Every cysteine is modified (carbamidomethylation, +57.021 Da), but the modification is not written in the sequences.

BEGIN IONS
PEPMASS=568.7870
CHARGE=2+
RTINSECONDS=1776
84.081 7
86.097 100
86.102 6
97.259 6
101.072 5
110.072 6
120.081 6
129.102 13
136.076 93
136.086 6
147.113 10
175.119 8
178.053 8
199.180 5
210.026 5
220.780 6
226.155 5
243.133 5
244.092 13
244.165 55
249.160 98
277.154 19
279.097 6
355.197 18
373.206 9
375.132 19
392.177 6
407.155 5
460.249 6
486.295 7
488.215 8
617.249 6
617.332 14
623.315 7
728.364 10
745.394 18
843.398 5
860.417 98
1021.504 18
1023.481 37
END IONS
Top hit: LYDQMLEPK
Confidence: near certain, 99%
PTMs: none | Formula: C51H81N11O16S | Monoisotopic mass: 1135.5583 Da | Intensity explained: 87% | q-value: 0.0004
Identified fragments:
y1: 147.113
y2: 244.165
y3: 373.206
y4: 486.295
y5: 617.332
y6: 745.394
y7: 860.417
y8: 1023.481
b2: 277.154
b3: 392.177
y1-H2O: 129.102
y2-H2O: 226.155
y3-H2O: 355.197
y6-NH3: 728.364
y7-NH3: 843.398
a2: 249.160
internal-LE: 243.133
internal-DQ: 244.092
internal-YD: 279.097
internal-DQM: 375.132
internal-YDQ: 407.155
internal-DQML: 488.215
immonium K-NH3: 84.081
immonium L/I: 86.097
immonium Q: 101.072
immonium Y: 136.076

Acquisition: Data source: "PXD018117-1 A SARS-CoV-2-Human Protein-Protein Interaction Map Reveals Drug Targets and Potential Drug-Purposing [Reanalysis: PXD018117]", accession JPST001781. The digest was prepared with trypsin. MS used: Q Exactive Plus.